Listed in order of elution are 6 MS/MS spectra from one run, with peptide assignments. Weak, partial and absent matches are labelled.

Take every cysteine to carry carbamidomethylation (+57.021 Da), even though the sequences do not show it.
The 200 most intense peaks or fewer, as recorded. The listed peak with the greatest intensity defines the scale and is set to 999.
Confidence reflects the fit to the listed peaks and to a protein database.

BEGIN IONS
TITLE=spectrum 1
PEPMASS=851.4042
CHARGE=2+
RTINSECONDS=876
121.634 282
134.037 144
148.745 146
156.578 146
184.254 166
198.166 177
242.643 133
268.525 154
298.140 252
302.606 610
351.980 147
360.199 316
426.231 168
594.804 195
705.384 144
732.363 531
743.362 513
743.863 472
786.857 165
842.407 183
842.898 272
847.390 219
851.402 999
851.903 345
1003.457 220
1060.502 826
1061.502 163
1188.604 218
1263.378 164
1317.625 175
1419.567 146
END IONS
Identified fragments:
360.199,y4
732.363,y8
847.390,y9
1060.502,y12
1188.604,y13
594.804,y13^2
1317.625,y14
743.362,y16^2
842.407,prec-H2O^2
842.898,prec-NH3^2
851.402,prec^2
298.140,internal PAE
426.231,internal PAEK
743.863,y16^2 M+1
851.903,prec^2 M+1
1061.502,y12 M+1
Best hit: ESPAEKGGVDGVTN[+0.9840]GGAR
Conf.: 90%
Lower-ranked matches: n/a
Modifications: deamidation on N14
Calculated monoisotopic mass: 1700.7966 Da
Bond coverage: 7 of 17
From protein: Uncharacterized protein (ASPBRDRAFT_119451, A0A1L9USW0)
Position in protein: 790-807
Observed mass: 1700.794 Da

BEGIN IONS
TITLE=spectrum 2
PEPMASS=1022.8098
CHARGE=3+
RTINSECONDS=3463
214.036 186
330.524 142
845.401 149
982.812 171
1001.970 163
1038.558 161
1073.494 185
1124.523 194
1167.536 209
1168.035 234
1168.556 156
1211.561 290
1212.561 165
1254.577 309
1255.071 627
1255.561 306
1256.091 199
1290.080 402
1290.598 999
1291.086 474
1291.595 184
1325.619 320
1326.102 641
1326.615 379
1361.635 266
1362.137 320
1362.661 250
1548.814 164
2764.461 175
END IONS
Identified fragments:
1001.970,y18^2
1124.523,y21^2
1211.561,y23^2
1255.071,y24^2
1290.598,y25^2
1326.102,y26^2
1361.635,y27^2
1326.615,y26^2 M+1
1362.137,y27^2 M+1
Best hit: SANAAAASSSTGSPFFGGSYGEN[+0.9840]SGPIRFNR isolated at M+1
Conf.: 25%
Lower-ranked matches: SANAAAASSSTGSPFFGGSYGENSGPIRFN[+0.9840]R isolated at M+1 20%; SANAAAASSSTGSPFFGGSYGENSGPIRFNR isolated at M+2 10%
Observed mass: 3065.408 Da (M+1 peak)

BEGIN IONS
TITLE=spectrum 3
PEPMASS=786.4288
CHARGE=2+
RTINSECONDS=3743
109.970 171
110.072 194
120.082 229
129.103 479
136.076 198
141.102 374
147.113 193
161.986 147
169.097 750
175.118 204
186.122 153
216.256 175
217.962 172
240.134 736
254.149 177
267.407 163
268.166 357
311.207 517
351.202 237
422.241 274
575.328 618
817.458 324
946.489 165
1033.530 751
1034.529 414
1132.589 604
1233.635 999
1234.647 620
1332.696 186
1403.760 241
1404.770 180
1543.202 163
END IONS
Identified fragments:
175.118,y1
575.328,y5
817.458,y7
946.489,y8
1033.530,y9
1132.589,y10
1233.635,y11
1332.696,y12
1403.760,y13
169.097,b2
240.134,b3
422.241,b5-H2O
141.102,a2
254.149,internal PGV
268.166,internal PAV
120.082,Imm-F
1034.529,y9 M+1
1234.647,y11 M+1
1404.770,y13 M+1
Best hit: APAVTVSEIEPGVFR
Conf.: 99%
Lower-ranked matches: n/a
Modifications: none
Calculated monoisotopic mass: 1570.8355 Da
Bond coverage: 9 of 14
From protein: Alpha-mannosidase (ASPBRDRAFT_115517, A0A1L9UVH3)
Position in protein: 714-728
Observed mass: 1570.843 Da

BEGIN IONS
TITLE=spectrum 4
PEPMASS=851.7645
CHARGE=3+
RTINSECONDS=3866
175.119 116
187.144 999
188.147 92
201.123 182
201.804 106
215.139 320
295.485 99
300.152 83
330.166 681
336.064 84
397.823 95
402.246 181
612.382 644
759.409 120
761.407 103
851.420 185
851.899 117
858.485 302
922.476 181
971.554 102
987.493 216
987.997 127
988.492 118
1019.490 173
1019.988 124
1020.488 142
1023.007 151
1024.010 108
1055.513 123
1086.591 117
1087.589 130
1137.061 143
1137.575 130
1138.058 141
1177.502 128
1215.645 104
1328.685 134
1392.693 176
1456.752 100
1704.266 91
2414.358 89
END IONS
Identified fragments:
175.119,y1
402.246,y4
612.382,y6
922.476,y8
1392.693,y12
1019.490,y18^2
215.139,b2
330.166,b3
858.485,y8-CH4SO
1086.591,y10-CH4SO
987.493,y18-CH4SO^2
187.144,a2
188.147,a2 M+1
987.997,y18-CH4SO^2 M+1
988.492,y18-CH4SO^2 M+2
1019.988,y18^2 M+1
1020.488,y18^2 M+2
1087.589,y10-CH4SO M+1
Best hit: TLDLASSDEVKNQDIYM[+15.9949]PLGGLR isolated at M+2
Conf.: 90%
Lower-ranked matches: n/a
Modifications: oxidation on M17
Calculated monoisotopic mass: 2550.2636 Da
Bond coverage: 8 of 22
From protein: Aminopeptidase (ASPBRDRAFT_55767, A0A1L9UHS6)
Position in protein: 758-780
Observed mass: 2552.272 Da (M+2 peak)

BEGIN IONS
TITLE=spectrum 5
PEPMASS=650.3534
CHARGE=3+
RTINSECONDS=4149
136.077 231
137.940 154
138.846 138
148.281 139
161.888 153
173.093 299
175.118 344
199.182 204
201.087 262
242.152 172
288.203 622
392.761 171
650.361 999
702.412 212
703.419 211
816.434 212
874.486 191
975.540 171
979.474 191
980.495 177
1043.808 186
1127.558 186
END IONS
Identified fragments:
175.118,y1
288.203,y2
702.412,y6
874.486,y8
975.540,y9
201.087,b2
173.093,a2
242.152,internal AGL
703.419,y6 M+1
Best hit: AEAGLAVSTATTTASLVDIR isolated at M+2
Conf.: 90%
Lower-ranked matches: n/a
Modifications: none
Calculated monoisotopic mass: 1946.0320 Da
Bond coverage: 6 of 19
From protein: Spermatogenesis-associated protein 20-like TRX domain-containing protein (ASPBRDRAFT_194611, A0A1L9UPU2)
Position in protein: 716-735
Observed mass: 1948.038 Da (M+2 peak)

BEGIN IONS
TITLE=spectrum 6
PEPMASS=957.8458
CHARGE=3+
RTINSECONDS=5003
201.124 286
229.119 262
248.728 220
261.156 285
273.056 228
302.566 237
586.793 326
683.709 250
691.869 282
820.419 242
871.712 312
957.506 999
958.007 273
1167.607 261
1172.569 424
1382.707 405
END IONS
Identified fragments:
1172.569,y10
586.793,y10^2
1382.707,y12
691.869,y12^2
229.119,b2
201.124,a2
957.506,prec^3
Best hit: DIEAGQVGVNVPIPVPLPM[+15.9949]FSFTGNKK isolated at M+1
Conf.: 55%
Lower-ranked matches: n/a
Observed mass: 2870.516 Da (M+1 peak)

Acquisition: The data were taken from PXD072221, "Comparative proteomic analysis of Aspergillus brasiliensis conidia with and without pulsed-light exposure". The analysed material came from Aspergillus brasiliensis CBS 101740. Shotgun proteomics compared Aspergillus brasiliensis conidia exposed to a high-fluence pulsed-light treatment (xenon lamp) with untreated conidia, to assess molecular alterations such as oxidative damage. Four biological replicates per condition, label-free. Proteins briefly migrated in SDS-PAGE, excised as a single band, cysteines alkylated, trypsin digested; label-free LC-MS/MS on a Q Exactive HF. Sample details: strain: CBS 101740; material: conidia; treatment: untreated control; dose: 0 J/cm2. For digestion, trypsin was used. Recorded on Q Exactive HF.